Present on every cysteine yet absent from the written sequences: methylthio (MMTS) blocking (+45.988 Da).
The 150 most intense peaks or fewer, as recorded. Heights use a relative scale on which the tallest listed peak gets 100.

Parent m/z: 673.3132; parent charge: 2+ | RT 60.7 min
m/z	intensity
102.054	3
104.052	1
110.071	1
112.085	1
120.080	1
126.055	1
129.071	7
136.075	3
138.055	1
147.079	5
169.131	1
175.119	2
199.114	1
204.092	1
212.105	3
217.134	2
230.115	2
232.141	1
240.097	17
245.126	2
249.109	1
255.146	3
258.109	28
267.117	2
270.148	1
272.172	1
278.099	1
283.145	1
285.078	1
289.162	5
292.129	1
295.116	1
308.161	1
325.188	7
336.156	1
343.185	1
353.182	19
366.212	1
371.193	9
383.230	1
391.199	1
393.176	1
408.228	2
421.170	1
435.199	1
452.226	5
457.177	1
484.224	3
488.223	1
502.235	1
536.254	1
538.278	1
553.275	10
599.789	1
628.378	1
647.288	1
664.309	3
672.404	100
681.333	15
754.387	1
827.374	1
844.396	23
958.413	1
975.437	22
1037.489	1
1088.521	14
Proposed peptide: EQIMYQTYGGR [99%]
Modified residues: none
Chemical formula: C58H88N16O19S
Mass error: -1.0 ppm
Explained intensity: 56%
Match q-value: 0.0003
What each peak is:
mz,ion
175.12,y_1
232.14,y_2
289.16,y_3
452.23,y_4
553.28,y_5
681.33,y_6
844.40,y_7
975.44,y_8
488.22,y_8^2+
1088.52,y_9
258.11,b_2
371.19,b_3
502.24,b_4
435.20,y_4-NH3
827.37,y_7-NH3
958.41,y_8-NH3
599.79,y_10-H2O^2+
240.10,b_2-H2O
353.18,b_3-H2O
484.22,b_4-H2O
647.29,b_5-H2O
102.05,a_1
230.12,a_2
664.31,precursor-H2O^2+
292.13,int. YQ
393.18,int. YQT
536.25,int. QIMY
104.05,immonium M
136.08,immonium Y

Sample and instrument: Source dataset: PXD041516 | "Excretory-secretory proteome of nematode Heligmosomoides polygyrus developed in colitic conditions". The sample under study is from Heligmosomoides polygyrus bakeri. The sample was digested using trypsin. The data come from LTQ Orbitrap Elite.